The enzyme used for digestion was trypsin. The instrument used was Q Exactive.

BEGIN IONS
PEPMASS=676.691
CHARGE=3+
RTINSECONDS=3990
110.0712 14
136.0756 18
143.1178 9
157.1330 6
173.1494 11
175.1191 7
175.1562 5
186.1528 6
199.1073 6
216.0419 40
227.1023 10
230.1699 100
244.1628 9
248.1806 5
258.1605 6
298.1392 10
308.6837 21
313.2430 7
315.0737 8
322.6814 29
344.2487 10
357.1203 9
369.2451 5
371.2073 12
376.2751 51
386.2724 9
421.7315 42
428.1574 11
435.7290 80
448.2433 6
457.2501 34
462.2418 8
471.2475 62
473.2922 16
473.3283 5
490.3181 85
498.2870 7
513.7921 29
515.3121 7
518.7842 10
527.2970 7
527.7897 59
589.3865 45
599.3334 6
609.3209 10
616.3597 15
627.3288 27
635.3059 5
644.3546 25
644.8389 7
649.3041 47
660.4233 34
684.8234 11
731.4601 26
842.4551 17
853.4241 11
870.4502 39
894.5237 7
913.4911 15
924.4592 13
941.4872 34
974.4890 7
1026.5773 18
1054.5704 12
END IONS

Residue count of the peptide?
It contains 13 residues.

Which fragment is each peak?
376.2751 [y1] | 490.3181 [y2] | 589.3865 [y3] | 660.4233 [y4] | 731.4601 [y5] | 974.4890 [y6] | 386.2724 [b1] | 515.3121 [b2] | 258.1605 [b2++] | 644.3546 [b3] | 322.6814 [b3++] | 371.2073 [b4++] | 870.4502 [b5] | 435.7290 [b5++] | 941.4872 [b6] | 471.2475 [b6++] | 1054.5704 [b7] | 527.7897 [b7++] | 649.3041 [b8++] | 684.8234 [b9++] | 473.2922 [y2-NH3] | 498.2870 [b2-NH3] | 627.3288 [b3-NH3] | 853.4241 [b5-NH3] | 924.4592 [b6-NH3] | 462.2418 [b6-H2O++] | 518.7842 [b7-H2O++] | 616.3597 [a3] | 842.4551 [a5] | 913.4911 [a6] | 1026.5773 [a7] | 199.1073 [int. EP-CO] | 227.1023 [int. EP] | 298.1392 [int. PEA] | 315.0737 [int. Y(ph)A] | 357.1203 [int. LY(ph)] | 428.1574 [int. ALY(ph)] | 136.0756 [Y immonium] | 216.0419 [Y(ph) immonium] | 230.1699 [intact tag]

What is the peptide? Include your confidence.
#1 (tmt)-REEPEALY(ph)AAVNK(tmt) - almost certain, 99%

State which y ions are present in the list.
y1, y2, y3, y4, y5 and y6.